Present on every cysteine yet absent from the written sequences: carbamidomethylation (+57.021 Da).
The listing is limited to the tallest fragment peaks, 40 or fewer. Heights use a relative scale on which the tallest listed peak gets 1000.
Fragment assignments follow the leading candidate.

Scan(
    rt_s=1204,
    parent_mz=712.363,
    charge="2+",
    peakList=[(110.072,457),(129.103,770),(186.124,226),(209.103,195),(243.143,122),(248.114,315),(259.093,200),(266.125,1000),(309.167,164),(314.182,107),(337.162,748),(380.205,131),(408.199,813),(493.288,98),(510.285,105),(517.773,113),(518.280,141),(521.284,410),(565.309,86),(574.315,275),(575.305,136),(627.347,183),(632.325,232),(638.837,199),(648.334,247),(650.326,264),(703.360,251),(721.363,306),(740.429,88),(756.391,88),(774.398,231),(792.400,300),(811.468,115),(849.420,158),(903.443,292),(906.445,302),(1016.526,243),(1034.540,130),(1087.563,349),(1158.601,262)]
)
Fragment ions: 266.125 [b3], 408.199 [b5], 337.162 [b4], 110.072 [H immonium], 521.284 [b6], 1087.563 [y11], 248.114 [b3-H2O], 721.363 [b8], 906.445 [b11], 792.400 [b9], 903.443 [y9], 574.315 [b13 2+], 650.326 [b7], 1158.601 [y12], 703.360 [y7], 648.334 [y13 2+], 1016.526 [y10], 632.325 [y6], 774.398 [y8], 186.124 [GK internal], 259.093 [y2-H2O], 638.837 [b14 2+], 209.103 [AH internal], 309.167 [a4], 849.420 [b10], 518.280 [y4], 575.305 [y5], 380.205 [a5], 1034.540 [b12], 243.143 [GGK internal], 517.773 [b12 2+], 314.182 [AGGK internal], 493.288 [a6], 756.391 [y8-H2O], 565.309 [b13-H2O 2+]
Ranking:
* GAHAAIEAAGGKIEE [99%]
Modifications: none; Calculated mass: 1422.7103 Da; Explained intensity: 88%; Bond coverage: 13 of 14; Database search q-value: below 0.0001; Precursor neutral mass: 1422.711 Da

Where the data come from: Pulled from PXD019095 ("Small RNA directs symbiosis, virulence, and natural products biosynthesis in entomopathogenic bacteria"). The sample was sourced from Photorhabdus laumondii. The digestion used trypsin. The peptides were measured on Q Exactive.